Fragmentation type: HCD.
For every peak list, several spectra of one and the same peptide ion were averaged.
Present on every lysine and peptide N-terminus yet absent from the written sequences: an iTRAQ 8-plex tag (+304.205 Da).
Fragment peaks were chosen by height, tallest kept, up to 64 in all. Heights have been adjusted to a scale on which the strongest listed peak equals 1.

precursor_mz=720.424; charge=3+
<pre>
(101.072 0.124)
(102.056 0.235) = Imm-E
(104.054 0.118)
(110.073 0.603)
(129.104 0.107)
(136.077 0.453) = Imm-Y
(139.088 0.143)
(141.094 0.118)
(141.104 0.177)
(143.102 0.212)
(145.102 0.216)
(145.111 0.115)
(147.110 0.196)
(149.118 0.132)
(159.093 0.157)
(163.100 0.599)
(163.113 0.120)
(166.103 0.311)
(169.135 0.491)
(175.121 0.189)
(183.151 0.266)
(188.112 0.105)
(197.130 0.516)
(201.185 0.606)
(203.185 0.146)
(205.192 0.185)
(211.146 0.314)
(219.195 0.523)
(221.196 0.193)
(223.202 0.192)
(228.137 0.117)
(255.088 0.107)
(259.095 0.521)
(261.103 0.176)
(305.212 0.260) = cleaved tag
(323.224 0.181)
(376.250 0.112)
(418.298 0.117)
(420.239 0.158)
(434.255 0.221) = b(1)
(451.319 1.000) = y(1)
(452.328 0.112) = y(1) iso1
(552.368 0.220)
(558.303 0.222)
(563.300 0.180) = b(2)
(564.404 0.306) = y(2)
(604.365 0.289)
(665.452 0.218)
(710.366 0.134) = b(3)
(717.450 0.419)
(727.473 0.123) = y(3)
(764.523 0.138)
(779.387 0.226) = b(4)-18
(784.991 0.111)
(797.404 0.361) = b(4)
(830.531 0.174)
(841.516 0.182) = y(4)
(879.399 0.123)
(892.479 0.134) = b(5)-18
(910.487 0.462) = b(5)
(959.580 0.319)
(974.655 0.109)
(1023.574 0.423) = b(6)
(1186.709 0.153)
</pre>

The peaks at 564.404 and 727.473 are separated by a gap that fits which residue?
Here the gap is 163.069, a match for tyrosine (Y) with its residue mass of 163.063.

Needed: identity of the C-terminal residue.
K, lysine.

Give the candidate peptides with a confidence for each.
EEFSLLPVVNYLK [0.99]

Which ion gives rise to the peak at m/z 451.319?
m/z: 451.319 | Ion: y(1) | Description: the last residue (K), charge 1+

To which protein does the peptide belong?
Phosphoglycerate kinase (pgk, P0A799), residues 70 to 82.